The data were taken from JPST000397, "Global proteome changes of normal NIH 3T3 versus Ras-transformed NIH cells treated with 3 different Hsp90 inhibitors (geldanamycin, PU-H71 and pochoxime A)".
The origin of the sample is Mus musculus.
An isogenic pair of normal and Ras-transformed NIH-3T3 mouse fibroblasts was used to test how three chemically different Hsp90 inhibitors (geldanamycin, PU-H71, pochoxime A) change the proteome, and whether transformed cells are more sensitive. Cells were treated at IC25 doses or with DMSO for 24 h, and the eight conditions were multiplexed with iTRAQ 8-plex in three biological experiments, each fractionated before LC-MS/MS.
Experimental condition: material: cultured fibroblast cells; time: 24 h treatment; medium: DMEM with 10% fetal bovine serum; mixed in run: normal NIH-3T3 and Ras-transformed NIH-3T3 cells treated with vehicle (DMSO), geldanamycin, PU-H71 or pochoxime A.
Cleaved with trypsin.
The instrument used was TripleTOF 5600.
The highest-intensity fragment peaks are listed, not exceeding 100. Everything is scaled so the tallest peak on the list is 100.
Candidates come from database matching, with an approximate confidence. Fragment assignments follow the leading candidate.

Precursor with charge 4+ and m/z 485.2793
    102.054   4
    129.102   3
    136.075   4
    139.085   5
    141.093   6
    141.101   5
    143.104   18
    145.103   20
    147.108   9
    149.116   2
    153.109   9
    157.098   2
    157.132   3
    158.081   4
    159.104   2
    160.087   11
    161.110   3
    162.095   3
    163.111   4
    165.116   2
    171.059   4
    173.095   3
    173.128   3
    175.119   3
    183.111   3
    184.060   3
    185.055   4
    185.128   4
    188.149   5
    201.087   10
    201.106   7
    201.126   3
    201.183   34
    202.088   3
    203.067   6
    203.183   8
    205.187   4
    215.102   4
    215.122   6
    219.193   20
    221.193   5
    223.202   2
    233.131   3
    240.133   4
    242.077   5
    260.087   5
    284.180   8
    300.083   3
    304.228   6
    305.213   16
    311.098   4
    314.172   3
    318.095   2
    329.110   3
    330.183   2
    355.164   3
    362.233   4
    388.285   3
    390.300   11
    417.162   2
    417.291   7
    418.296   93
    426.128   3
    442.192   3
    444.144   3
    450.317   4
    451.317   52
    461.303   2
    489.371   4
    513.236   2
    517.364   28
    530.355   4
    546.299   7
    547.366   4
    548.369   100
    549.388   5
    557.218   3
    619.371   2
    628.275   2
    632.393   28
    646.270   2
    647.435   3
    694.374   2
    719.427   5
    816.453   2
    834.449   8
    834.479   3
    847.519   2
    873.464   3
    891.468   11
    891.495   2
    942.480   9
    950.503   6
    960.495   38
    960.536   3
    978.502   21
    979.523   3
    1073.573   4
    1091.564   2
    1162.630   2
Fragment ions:
- 451.317: y1 +K[+304.2054]
- 548.369: y2 +P
- 647.435: y3 +V
- 847.519: y5 +AE
- 418.296: b1 +[+304.2054]-L
- 517.364: b2 +V
- 632.393: b3 +D
- 719.427: b4 +S
- 834.449: b5 +D
- 891.468: b6 +G
- 978.502: b7 +S
- 1162.630: b9 +LA
- 873.464: b6-18
- 960.495: b7-18
- 1073.573: b8-18
- 390.300: a1
- 489.371: a2
- 950.503: a7
- 157.132: LA-28 internal
- 185.055: DS-18 internal
- 185.128: LA internal
- 201.087: AE internal
- 203.067: DS internal
- 215.102: VD internal
- 242.077: SDG-18 internal
- 260.087: SDG internal
- 300.083: DSD-18 internal
- 314.172: LAE internal
- 318.095: DSD internal
- 417.162: VDSD internal
- 102.054: immonium E
- 305.213: cleaved tag
Likeliest peptide: [+304.2054]-LVDSDGSLAEVPK[+304.2054], firm, 99%
Modified residues: an iTRAQ 8-plex tag on the N-terminus and an iTRAQ 8-plex tag on K13 | Molecular formula: C71[13C]14H144N20[15N]2O28 | Theoretical neutral mass: 1937.0931 Da | Error: -2.6 ppm | Explained intensity: 58% | Protein: Metalloreductase STEAP3 (Steap3, Q8CI59) | Location: 14-26 | Measured neutral mass: 1937.088 Da